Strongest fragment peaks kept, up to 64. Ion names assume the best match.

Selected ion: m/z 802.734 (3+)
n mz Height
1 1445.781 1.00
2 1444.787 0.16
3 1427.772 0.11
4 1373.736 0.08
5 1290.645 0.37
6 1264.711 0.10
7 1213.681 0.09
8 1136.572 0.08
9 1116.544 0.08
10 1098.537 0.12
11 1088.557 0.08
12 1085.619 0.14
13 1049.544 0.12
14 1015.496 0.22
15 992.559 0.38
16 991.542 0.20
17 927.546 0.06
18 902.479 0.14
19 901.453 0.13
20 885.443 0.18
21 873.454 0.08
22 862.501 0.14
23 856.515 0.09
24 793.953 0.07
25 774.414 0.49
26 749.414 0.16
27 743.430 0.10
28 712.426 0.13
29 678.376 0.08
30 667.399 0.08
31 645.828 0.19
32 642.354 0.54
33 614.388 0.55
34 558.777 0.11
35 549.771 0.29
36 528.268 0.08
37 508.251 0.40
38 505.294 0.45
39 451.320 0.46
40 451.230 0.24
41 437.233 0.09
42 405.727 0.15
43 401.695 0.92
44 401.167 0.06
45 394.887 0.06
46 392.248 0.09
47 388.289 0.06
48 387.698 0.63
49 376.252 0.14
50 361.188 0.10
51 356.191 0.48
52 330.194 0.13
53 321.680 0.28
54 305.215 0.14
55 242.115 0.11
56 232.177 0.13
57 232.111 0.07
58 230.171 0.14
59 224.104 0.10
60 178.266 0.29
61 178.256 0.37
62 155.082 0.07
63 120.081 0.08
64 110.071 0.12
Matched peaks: 110.071: imm. H | 120.081: imm. F | 155.082: int(PG) | 224.104: int(PGS-H2O) | 242.115: int(PGS) | 305.215: tag ion | 321.680: b3²⁺ | 376.252: b1 | 401.695: b4²⁺ | 451.230: b5²⁺ | 451.320: y1 | 505.294: b2 | 508.251: b6²⁺ | 549.771: b7-H2O²⁺ | 558.777: b7²⁺ | 614.388: y2 | 642.354: b3 | 645.828: y8²⁺ | 774.414: y3 | 873.454: a5 | 885.443: y4-NH3 | 901.453: b5 | 902.479: y4 | 1015.496: b6 | 1049.544: y5 | 1098.537: b7-H2O | 1116.544: b7 | 1136.572: y6 | 1290.645: y8
Call: [TMTpro]-AEHC[Carbamidomethyl]VNTPGSFQC[Carbamidomethyl]YK[TMTpro]
Confidence: 99%
Other candidates: -
Modifications: a TMTpro tag on the N-terminus, carbamidomethylation on C4, carbamidomethylation on C13 and a TMTpro tag on K15 | Calculated monoisotopic mass: 2405.1753 Da | Share of listed intensity explained: 54% | Backbone bonds with an ion: 13 of 14 | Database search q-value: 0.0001 | Protein's organism: Mus musculus | Order not shown by the fragments: P8-G9

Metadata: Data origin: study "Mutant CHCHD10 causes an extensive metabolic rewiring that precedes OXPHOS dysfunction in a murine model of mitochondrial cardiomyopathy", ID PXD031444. The specimen is from Mus musculus. Proteins were digested with trypsin. Peptides were fragmented with HCD and the spectra were recorded on Orbitrap Fusion Lumos.